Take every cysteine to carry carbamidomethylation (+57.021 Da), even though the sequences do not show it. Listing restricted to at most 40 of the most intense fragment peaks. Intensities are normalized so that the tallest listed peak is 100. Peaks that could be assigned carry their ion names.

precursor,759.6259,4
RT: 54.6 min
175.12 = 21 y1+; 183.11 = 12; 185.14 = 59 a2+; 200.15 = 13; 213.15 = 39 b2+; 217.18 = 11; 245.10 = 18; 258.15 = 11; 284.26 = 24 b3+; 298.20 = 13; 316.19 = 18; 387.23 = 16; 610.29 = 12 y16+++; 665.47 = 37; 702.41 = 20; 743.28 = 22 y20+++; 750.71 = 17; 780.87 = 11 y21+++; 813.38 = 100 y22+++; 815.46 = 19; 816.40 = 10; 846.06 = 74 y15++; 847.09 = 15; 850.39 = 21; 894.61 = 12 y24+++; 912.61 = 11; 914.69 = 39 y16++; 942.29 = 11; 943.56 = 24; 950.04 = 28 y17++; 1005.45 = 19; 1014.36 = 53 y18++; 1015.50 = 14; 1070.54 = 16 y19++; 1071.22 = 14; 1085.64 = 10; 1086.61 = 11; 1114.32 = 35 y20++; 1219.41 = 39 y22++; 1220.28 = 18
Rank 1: VLAADEPLSLQAHPSAAQAQEGFEREDR
Confidence in the match: 90%
PTMs: none | Elemental formula: C129H203N39O46 | Calculated mass: 3034.4744 Da | Mass error: +0.0 ppm | Bonds covered: 12 of 27 | Protein: mannose-6-phosphate isomerase (manA, I7G517) | Residues: 87-114 | Observed mass: 3034.474 Da | Order not fixed by the main ion series: V1-L2, D5-E6, P14-D27

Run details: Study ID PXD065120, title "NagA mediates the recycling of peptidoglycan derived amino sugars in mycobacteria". In terms of species, the sample is from Mycolicibacterium smegmatis. Experimental condition: material: whole cells; medium: Middlebrook 7H9; time: mid-exponential phase (OD600 0.8); genotype: wild type. Digestion was done with trypsin. Recorded on Orbitrap Fusion. Fragments were measured at unit resolution, so match them within 0.5 m/z.